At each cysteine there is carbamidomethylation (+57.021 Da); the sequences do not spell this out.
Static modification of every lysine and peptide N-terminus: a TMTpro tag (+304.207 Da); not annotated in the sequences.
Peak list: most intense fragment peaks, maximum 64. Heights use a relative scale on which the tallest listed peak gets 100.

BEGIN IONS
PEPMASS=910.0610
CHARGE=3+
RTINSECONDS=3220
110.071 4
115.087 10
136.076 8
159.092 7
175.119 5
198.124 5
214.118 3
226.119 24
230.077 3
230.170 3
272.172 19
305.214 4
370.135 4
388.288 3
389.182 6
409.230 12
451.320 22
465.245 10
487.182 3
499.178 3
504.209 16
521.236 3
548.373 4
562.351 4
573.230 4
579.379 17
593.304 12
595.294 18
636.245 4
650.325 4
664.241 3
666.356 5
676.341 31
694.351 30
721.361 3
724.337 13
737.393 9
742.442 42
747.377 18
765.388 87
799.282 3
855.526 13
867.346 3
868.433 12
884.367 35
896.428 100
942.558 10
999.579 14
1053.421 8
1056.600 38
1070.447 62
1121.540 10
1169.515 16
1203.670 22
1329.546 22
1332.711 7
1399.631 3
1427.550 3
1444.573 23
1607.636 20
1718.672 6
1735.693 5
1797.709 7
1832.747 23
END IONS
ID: CQTAMPQYDCVWCEGEHPR
Match probability: 99%
Molecular formula: C108[13C]7H171N31[15N]2O36S4
Calculated mass: 2727.1623 Da
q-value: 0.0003
Observed mass: 2727.161 Da
Order not fixed by the main ion series: G15-E16
Identified fragments: y1 = 175.119; y2 = 272.172; y3 = 409.230; y5 = 595.294; y6 = 724.337; y7 = 884.367; y8 = 1070.447; y9 = 1169.515; y10 = 1329.546; y11 = 1444.573; y12 = 1607.636; y13 = 1735.693; y14 = 1832.747; b1 = 465.245; b2 = 593.304; b3 = 694.351; b4 = 765.388; b5 = 896.428; b7 = 1121.540; b9 = 1399.631; y7-NH3 = 867.346; y8-NH3 = 1053.421; y11-NH3 = 1427.550; y13-NH3 = 1718.672; b3-H2O = 676.341; b4-H2O = 747.377; a3 = 666.356; a4 = 737.393; a5 = 868.433; int(PQ-CO) = 198.124; int(PQ) = 226.119; int(PQY) = 389.182; int(PQYD) = 504.209; int(PQYDC) = 664.241; imm(H) = 110.071; imm(Y) = 136.076; imm(W) = 159.092; cleaved tag = 305.214

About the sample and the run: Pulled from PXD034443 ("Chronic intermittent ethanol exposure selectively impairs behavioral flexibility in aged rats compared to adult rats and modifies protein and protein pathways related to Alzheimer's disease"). The sample was obtained from Rattus norvegicus. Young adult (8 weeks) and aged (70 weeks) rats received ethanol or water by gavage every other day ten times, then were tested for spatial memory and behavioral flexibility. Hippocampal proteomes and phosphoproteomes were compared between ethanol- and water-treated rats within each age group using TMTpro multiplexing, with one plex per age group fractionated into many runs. The sample: material: hippocampus; time: young adult (8 weeks old at start); tmt mix: ethanol gavage and water gavage rats; fraction: 15. Digestion of the proteins employed trypsin. Recorded on Q Exactive HF.